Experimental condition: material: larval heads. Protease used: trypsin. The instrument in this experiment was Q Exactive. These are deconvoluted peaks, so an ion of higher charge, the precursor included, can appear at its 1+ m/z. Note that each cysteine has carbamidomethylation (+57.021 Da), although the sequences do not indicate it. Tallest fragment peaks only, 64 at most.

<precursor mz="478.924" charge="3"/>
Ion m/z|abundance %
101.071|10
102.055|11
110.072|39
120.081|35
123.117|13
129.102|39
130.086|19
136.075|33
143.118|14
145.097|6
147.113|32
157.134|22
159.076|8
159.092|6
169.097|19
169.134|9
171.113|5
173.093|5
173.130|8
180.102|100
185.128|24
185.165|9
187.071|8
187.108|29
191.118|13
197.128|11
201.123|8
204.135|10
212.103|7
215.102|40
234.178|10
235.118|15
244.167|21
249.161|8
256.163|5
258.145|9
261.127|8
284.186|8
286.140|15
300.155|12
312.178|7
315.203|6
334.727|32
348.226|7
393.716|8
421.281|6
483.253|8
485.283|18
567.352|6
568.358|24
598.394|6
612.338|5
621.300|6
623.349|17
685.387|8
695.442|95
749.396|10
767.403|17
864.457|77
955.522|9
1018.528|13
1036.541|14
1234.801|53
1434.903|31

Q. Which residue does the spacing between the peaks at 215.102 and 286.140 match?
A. The separation is 71.038, consistent with alanine (A) at residue mass 71.037.

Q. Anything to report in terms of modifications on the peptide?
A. None to report.

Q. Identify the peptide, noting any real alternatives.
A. VDAIATPHLDGTPK 99%

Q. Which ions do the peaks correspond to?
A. 147.11 is y1; 244.17 is y2; 767.40 is y7; 864.46 is y8; 483.25 is y9^2+; 1036.54 is y10; 215.10 is b2; 286.14 is b3; 129.10 is y1-18; 130.09 is y1-17; 612.34 is y6-18; 749.40 is y7-18; 1018.53 is y10-18; 187.11 is a2; 258.15 is a3; 256.16 is internal AIA; 300.16 is internal DAI; 621.30 is internal PHLDGT; 110.07 is imm H

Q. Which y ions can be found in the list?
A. y1, y2, y7, y8, y9 and y10.

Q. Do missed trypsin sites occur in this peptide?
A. No missed sites.